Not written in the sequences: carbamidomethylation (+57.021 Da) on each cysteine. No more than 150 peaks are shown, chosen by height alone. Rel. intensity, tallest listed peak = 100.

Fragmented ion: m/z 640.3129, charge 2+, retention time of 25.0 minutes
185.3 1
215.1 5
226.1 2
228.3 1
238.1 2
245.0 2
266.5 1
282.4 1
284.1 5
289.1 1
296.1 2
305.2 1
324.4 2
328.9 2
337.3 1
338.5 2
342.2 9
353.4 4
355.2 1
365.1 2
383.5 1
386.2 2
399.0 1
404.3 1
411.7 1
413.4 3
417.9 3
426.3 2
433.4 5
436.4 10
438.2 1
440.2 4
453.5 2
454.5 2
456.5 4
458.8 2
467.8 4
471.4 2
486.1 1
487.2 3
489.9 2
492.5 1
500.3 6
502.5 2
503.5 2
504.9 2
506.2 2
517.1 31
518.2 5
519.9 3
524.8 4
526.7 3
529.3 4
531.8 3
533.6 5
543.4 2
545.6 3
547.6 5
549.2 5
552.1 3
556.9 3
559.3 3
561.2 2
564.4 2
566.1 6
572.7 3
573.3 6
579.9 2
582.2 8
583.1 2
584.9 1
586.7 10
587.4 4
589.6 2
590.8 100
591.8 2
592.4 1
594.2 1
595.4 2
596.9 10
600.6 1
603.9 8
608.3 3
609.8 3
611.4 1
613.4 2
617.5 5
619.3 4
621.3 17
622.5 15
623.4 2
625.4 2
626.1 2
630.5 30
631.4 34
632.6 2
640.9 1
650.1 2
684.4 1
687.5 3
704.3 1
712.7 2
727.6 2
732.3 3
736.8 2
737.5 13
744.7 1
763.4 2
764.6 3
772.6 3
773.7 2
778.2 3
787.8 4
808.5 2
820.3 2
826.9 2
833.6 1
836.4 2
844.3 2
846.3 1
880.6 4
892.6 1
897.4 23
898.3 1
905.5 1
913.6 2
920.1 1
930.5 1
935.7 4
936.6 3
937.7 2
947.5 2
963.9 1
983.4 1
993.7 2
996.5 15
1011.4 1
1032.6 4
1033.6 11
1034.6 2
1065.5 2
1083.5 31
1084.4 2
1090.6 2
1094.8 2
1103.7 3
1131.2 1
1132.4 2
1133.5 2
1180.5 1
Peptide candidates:
  VPSVCSTISSDK (confident)
Mods: only the fixed ones | Formula: C52H90N14O21S | Calculated mass: 1278.6126 Da | Precursor mass error: -1.0 ppm | Backbone bonds with an ion: 8 of 11 | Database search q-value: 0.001 | Observed mass: 1278.611 Da
Interpreted peaks:
m/z 436.4: y4
m/z 549.2: y5
m/z 737.5: y7
m/z 897.4: y8
m/z 996.5: y9
m/z 1083.5: y10
m/z 590.8: y11^2
m/z 284.1: b3
m/z 543.4: b5
m/z 630.5: b6
m/z 913.6: b9-H2O
m/z 631.4: parent-H2O^2
m/z 898.3: y8 iso1
m/z 1084.4: y10 iso1

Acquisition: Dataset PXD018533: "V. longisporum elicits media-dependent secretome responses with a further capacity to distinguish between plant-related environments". Sample species: Verticillium longisporum. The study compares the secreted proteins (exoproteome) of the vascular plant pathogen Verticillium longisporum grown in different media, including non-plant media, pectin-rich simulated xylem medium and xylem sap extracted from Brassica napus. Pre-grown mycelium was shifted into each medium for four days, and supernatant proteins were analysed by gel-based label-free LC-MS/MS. Sample conditions: strain: Vl43; material: culture supernatant (exoproteome); medium: simulated xylem medium; time: 4 days in test medium after 4 days pre-culture. The protease here was trypsin. Instrument and fragmentation method: LTQ Orbitrap Velos, CID. Fragment m/z values are accurate only to about 0.5.